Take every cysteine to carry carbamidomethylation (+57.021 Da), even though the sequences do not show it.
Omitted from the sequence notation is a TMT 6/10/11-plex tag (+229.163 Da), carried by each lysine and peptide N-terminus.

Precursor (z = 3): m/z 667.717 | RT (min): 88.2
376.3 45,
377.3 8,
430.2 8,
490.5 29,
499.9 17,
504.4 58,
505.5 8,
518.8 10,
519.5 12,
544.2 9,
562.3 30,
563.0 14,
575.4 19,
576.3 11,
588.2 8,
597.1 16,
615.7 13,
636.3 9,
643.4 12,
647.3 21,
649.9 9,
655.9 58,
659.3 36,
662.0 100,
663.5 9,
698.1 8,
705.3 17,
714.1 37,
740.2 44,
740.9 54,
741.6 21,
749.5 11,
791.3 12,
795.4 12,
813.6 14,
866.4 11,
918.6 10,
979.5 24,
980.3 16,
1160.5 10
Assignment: AGPNLIAIGSSESAQK 99%
Calculated mass: 2000.1308 Da | Intensity explained: 46% | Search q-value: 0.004 | From protein: N(G),N(G)-dimethylarginine dimethylaminohydrolase 1 (Ddah1, Q9CWS0) | Location: 181-196 | Observed mass: 2000.129 Da | Peptide ends: one end was not made by the enzyme | Residues the ladder does not order: A1-I6, E12-S13
Peak assignments:
| m/z | ion |
|---|---|
| 376.3 | y1+ |
| 377.3 | y1+ isotope |
| 490.5 | b8++ |
| 504.4 | y2+ |
| 505.5 | y2+ isotope |
| 518.8 | b9++ |
| 562.3 | b10++ |
| 575.4 | y3+ |
| 597.1 | b11-H2O++ |
| 714.1 | b13++ |
| 740.2 | b14-H2O++ |
| 749.5 | b14++ |
| 791.3 | y5+ |
| 795.4 | b6+ |
| 813.6 | b15++ or y14-H2O++ |
| 866.4 | b7+ |
| 979.5 | b8+ |
| 980.3 | b8+ isotope |

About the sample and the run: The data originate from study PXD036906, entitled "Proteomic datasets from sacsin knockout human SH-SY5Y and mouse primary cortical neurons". organism=Mus musculus. Digestion: trypsin. For these spectra the fragmentation method was CID. The fragment scans are low resolution (about ±0.5 m/z).